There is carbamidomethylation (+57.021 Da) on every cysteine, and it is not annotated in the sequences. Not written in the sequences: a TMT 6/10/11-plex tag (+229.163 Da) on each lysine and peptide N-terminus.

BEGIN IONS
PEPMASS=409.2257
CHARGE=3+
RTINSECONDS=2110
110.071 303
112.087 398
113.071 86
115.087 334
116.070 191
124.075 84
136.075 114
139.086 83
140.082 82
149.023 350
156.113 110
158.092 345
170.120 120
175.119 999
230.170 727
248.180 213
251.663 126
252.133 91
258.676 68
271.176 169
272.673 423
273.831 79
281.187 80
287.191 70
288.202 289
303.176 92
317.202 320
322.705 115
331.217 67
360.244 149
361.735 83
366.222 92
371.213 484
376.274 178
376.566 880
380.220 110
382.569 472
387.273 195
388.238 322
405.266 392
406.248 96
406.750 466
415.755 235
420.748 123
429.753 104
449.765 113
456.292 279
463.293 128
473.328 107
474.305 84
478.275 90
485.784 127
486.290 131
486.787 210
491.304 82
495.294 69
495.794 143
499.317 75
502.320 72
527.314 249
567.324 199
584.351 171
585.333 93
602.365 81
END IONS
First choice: SARQS[Phospho]VLR, probability 99%
Elemental formula: C45[13C]4H90N16[15N]O17P
Theoretical neutral mass: 1224.6543 Da
Precursor mass error: +0.8 ppm
Intensity explained: 49%
Backbone bonds with an ion: 6 of 7
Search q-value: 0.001
From protein: Formin-like protein 3 (FMNL3, Q8IVF7)
Protein positions: 195-202
Measured neutral mass: 1224.655 Da
Marked peaks:
175.119 → y1 +R
288.202 → y2 +L
387.273 → y3 +V
317.202 → b1 +S
388.238 → b2 +A
272.673 → b3(2+) +R
158.092 → y1-17
271.176 → y2-17
456.292 → y4-98
584.351 → y5-98
406.248 → y7-98(2+)
527.314 → b3-17
371.213 → b5-98(2+)
420.748 → b6-98(2+)
360.244 → a2
376.566 → precursor-98(3+)
112.087 → imm R-17
230.170 → tag ion

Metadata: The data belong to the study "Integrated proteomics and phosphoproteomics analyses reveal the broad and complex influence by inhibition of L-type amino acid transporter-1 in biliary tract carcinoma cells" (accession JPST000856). The sample analysed here came from Homo sapiens. The sample: strain: HuCCT1; material: biliary tract cancer cells; extract: IMAC phosphopeptide enrichment. The digestion used trypsin. MS used: Q Exactive.